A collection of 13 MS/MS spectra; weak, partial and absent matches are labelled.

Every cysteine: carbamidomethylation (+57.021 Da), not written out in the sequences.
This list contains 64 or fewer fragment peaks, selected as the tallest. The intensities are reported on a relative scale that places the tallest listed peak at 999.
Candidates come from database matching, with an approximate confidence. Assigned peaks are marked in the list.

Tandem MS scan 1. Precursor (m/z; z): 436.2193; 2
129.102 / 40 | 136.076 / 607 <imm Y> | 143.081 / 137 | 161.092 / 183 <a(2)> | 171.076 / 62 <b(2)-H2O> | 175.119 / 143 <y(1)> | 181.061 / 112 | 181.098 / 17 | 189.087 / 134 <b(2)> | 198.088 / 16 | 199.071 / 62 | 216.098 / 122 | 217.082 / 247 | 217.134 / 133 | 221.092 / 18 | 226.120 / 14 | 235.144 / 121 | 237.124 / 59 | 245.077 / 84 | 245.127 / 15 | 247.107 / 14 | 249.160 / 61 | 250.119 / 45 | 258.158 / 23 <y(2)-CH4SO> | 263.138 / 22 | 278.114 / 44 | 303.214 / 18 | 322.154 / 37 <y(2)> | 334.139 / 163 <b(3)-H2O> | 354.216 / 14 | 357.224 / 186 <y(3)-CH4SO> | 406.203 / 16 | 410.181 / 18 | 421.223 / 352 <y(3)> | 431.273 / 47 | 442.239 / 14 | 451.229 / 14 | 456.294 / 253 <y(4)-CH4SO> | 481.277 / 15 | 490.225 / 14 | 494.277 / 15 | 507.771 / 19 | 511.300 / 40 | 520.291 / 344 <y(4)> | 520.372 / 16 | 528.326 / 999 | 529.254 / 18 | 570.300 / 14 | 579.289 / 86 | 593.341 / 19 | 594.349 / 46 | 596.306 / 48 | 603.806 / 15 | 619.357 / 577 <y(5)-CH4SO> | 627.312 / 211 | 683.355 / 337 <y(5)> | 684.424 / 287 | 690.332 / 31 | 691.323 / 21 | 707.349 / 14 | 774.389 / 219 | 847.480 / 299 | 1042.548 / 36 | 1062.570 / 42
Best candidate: STYVVM[+15.9949]R, 80%

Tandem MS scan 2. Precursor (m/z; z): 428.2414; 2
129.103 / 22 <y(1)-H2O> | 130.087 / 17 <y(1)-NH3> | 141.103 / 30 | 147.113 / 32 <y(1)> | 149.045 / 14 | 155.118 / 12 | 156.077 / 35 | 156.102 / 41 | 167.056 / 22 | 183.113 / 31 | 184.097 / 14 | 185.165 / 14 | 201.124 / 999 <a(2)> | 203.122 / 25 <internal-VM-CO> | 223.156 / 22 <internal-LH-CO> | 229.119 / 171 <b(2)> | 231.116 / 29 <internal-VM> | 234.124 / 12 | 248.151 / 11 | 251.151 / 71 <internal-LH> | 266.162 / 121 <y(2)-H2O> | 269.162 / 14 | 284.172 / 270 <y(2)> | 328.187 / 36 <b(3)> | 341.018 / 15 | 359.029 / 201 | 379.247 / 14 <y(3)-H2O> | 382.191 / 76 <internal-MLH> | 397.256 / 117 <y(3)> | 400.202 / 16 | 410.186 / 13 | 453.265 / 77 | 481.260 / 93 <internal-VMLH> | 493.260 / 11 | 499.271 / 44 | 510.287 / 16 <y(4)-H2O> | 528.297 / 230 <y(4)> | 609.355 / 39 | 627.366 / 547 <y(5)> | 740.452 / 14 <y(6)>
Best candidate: DIVMLHK, 95%
Bonds covered: 6 of 6; Order not fixed by the main ion series: none

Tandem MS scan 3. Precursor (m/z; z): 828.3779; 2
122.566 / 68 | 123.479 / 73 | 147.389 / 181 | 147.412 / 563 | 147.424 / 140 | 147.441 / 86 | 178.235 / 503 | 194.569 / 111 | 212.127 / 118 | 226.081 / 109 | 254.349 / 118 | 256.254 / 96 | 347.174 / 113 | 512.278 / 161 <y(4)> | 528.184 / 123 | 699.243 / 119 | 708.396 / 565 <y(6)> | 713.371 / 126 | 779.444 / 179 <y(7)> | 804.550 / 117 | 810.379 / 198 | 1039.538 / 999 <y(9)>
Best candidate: EDEENPYAPVTYTK, 80%

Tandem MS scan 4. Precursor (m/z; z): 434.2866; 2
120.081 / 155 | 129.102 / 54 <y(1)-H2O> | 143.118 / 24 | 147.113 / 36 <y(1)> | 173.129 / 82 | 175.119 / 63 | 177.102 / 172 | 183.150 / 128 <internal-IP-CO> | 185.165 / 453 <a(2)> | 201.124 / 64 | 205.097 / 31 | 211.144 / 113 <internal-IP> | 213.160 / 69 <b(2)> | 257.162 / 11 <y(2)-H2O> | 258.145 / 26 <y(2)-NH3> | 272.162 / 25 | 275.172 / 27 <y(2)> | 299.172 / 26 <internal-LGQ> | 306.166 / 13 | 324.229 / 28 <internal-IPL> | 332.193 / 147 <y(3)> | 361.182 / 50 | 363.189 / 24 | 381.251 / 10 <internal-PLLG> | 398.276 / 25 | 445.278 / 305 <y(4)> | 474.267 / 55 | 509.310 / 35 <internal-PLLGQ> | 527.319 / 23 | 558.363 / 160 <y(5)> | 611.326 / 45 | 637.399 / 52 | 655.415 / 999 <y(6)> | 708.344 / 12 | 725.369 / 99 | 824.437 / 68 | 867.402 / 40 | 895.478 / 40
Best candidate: VIPLLGQK, 98%
Bonds covered: 6 of 7; Protein match: Beta-hexosaminidase (LOC113498601, A0A7E5W1I2); Species: Trichoplusia ni; Order not fixed by the main ion series: V1-I2

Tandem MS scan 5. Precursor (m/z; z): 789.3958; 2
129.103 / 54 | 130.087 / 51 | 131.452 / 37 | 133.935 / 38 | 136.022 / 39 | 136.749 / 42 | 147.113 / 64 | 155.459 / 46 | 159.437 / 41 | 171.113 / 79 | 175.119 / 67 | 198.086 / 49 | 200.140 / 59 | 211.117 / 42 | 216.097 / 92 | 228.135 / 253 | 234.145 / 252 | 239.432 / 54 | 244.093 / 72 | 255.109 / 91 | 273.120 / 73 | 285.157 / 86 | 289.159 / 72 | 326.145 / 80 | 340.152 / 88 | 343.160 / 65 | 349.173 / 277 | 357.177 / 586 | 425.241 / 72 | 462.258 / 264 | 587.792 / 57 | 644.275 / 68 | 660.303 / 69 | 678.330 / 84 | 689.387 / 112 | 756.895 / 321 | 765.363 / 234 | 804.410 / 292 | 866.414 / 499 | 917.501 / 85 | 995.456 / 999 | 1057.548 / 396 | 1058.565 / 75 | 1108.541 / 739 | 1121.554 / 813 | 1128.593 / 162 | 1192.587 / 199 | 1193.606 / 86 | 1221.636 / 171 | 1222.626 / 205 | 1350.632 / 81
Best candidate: not identified

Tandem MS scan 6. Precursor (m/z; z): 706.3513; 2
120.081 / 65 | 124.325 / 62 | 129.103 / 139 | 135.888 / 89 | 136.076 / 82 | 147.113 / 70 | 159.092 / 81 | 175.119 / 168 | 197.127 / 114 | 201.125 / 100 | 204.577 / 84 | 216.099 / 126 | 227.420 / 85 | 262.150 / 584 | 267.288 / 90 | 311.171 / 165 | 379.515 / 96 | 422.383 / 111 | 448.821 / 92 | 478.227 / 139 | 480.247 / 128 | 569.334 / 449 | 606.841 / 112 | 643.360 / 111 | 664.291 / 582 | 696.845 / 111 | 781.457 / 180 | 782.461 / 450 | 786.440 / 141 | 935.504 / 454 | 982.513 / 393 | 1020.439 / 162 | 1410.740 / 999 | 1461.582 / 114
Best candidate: none found

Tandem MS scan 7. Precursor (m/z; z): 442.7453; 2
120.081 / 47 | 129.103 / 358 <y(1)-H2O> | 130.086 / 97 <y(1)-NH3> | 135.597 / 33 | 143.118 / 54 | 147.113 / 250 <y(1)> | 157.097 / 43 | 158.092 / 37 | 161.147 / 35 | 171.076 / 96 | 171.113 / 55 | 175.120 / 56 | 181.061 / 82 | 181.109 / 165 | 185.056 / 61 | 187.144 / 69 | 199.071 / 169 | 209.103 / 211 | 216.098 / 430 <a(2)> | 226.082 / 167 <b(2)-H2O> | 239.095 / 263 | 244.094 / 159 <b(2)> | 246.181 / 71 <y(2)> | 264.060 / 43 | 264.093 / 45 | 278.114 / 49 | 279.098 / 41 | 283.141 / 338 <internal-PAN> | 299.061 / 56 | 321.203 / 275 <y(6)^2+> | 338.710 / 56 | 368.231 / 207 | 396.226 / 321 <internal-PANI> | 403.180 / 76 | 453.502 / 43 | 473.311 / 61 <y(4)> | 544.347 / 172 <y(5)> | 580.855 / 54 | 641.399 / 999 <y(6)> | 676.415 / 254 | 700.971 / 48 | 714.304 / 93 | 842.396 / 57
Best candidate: NEPANIVK, 85%
Bonds covered: 5 of 7; Protein match: Deoxyribonuclease TATDN1 (LOC113502851, A0A7E5WI65); Species: Trichoplusia ni; Order not fixed by the main ion series: N1-E2, N5-I6

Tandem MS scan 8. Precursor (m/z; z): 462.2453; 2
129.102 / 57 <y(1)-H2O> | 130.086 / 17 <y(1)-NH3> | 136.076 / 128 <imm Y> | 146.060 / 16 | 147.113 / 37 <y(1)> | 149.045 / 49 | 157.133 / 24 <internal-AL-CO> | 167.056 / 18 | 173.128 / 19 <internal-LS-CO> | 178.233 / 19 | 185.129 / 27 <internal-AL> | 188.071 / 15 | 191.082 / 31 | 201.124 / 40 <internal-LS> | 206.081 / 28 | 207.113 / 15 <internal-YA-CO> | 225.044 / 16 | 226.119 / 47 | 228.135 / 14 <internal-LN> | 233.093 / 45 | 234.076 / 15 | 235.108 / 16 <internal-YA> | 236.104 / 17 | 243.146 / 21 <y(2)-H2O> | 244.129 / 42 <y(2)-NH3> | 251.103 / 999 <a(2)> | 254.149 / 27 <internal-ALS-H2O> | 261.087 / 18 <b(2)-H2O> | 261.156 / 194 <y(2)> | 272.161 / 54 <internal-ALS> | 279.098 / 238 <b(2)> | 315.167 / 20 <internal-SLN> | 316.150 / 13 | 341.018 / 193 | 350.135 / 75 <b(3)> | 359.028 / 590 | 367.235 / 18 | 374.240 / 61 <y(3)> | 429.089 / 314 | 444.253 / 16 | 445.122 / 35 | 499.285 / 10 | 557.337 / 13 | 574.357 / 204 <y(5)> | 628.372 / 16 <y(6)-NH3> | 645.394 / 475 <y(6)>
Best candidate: DYALSLNK, 75%

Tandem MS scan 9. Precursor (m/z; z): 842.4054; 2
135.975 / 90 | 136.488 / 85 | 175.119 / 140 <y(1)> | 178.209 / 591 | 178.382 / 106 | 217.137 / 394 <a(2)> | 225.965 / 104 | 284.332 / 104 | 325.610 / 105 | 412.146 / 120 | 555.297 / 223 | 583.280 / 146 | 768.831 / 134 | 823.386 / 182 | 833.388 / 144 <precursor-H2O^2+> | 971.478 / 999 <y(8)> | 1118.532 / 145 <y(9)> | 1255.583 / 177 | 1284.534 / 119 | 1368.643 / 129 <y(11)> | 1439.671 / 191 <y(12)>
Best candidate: MIASYFPDEVIQDR, 90%
Bonds covered: 5 of 13; Protein match: Uncharacterized protein LOC113505497 isoform X1 (LOC113505497, A0A7E5WUS8); Species: Trichoplusia ni; Order not fixed by the main ion series: M1-I2, S4-Y5, P7-D13

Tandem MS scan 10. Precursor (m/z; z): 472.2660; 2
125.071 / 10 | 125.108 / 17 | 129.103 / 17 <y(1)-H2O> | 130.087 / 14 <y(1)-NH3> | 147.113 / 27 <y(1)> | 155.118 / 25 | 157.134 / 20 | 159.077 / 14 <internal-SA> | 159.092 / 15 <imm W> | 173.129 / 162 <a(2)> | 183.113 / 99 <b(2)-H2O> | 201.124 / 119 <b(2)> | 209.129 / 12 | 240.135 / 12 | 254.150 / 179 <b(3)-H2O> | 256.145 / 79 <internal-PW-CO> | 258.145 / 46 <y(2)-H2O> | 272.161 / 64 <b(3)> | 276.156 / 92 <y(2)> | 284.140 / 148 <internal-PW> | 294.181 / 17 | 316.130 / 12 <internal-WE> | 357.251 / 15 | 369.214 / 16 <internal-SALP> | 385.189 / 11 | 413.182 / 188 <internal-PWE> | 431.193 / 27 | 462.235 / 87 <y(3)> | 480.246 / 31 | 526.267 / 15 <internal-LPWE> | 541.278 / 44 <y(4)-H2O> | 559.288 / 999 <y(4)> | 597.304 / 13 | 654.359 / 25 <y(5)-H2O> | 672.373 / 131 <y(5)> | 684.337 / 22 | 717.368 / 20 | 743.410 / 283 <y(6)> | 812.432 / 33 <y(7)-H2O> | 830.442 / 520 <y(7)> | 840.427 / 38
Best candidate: LSALPWEK, 98%
Bonds covered: 7 of 7; Protein match: tRNA (cytosine(34)-C(5))-methyltransferase (LOC113494141, A0A7E5VIP3); Species: Trichoplusia ni; Order not fixed by the main ion series: none

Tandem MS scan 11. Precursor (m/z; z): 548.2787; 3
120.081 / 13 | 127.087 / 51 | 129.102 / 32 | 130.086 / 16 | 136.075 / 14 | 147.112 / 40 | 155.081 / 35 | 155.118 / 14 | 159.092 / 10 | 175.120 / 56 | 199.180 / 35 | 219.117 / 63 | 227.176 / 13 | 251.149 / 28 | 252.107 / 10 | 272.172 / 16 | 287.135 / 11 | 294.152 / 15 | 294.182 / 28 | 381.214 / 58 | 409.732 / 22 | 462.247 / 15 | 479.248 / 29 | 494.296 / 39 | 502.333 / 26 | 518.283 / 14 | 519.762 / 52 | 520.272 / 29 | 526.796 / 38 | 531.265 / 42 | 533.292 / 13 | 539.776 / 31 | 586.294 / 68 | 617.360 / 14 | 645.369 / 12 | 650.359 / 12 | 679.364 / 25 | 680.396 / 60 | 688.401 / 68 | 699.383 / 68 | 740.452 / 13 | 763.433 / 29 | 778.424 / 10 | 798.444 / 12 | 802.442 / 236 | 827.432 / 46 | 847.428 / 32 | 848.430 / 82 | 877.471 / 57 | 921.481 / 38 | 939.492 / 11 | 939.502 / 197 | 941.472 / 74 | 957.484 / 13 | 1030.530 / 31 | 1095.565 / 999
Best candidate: no peptide assigned

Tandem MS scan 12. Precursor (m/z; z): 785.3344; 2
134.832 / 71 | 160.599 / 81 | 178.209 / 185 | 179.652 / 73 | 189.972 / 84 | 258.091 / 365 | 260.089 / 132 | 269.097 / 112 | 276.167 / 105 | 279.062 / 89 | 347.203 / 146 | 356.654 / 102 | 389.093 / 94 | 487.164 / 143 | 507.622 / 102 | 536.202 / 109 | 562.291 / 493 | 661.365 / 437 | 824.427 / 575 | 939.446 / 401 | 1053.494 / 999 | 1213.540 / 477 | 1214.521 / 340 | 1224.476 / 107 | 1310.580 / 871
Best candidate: not identified

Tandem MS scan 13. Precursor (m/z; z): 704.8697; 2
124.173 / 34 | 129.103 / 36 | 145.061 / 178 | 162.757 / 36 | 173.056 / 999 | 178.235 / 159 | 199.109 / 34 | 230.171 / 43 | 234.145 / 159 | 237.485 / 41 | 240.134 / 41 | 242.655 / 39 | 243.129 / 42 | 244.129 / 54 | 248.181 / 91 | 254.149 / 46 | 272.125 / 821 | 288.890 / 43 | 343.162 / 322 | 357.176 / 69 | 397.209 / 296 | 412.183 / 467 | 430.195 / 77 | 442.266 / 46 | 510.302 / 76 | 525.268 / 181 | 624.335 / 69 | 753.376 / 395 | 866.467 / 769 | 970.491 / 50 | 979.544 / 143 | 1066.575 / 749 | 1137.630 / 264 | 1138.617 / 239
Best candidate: none found

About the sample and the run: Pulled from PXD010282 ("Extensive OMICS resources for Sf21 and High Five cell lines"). The study's record names Spodoptera frugiperda and Trichoplusia ni. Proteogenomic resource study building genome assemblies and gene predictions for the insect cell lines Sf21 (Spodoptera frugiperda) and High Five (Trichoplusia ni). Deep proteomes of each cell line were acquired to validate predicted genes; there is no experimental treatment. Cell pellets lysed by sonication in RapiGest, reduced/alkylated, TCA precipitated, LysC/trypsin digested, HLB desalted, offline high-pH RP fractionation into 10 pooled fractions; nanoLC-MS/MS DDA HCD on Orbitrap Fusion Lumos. The protease used was trypsin. Multiply charged fragments may be listed at their singly charged m/z, since the data were charge-deconvoluted.